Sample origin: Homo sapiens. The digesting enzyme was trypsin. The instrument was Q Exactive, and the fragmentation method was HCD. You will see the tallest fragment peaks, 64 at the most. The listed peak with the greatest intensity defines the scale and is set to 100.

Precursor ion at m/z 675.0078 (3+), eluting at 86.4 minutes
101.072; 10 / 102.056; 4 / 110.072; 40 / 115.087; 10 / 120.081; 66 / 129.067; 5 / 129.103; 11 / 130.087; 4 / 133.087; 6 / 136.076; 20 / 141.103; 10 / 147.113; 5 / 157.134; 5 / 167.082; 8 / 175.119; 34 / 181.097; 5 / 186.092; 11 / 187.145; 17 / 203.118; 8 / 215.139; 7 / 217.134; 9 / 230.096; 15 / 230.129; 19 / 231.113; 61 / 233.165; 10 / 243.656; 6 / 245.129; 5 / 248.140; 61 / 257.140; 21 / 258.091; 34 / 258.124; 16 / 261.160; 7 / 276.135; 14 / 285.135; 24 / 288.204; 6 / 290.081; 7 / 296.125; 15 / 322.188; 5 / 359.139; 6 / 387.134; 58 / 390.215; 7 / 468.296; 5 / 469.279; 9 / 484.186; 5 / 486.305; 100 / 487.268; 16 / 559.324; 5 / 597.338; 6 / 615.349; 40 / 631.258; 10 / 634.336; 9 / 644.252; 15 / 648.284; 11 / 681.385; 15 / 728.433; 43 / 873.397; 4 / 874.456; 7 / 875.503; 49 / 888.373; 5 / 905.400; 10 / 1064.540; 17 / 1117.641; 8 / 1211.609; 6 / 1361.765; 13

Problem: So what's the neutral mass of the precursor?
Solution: Result 2022.002 Da; calc: (m/z − 1.00728) × 3.

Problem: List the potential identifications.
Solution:
#1 QFPC[Carbamidomethyl]EPFK[GG]FLEPTLR, 0.99

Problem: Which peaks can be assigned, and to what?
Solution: {"175.119": "y(1)+", "288.204": "y(2)+", "486.305": "y(4)+", "243.656": "y(4)++", "615.349": "y(5)+", "728.433": "y(6)+", "875.503": "y(7)+", "1117.641": "y(8)+", "559.324": "y(8)++", "1361.765": "y(10)+", "681.385": "y(10)++", "874.456": "y(13)++", "276.135": "b(2)+", "468.296": "y(4)-H2O+", "469.279": "y(4)-NH3+", "597.338": "y(5)-H2O+", "258.124": "b(2)-H2O+", "644.252": "b(5)-H2O+", "888.373": "b(7)-H2O+", "101.072": "a(1)+", "248.140": "a(2)+", "187.145": "internal TL-CO", "215.139": "internal TL", "217.134": "internal FP-CO", "230.096": "internal PC[Carbamidomethyl]-CO", "233.165": "internal FL-CO", "245.129": "internal FP", "258.091": "internal PC[Carbamidomethyl]", "261.160": "internal FL", "290.081": "internal C[Carbamidomethyl]E", "387.134": "internal PC[Carbamidomethyl]E", "390.215": "internal FK[GG]", "484.186": "internal PC[Carbamidomethyl]EP", "487.268": "internal PFK[GG]", "631.258": "internal PC[Carbamidomethyl]EPF", "634.336": "internal PFK[GG]F", "873.397": "internal PC[Carbamidomethyl]EPFK[GG]", "102.056": "Imm-E", "120.081": "Imm-F"}

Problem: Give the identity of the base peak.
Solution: m/z 486.305 is assigned as y(4)+, that is, the last 4 residues (PTLR), charge 1+.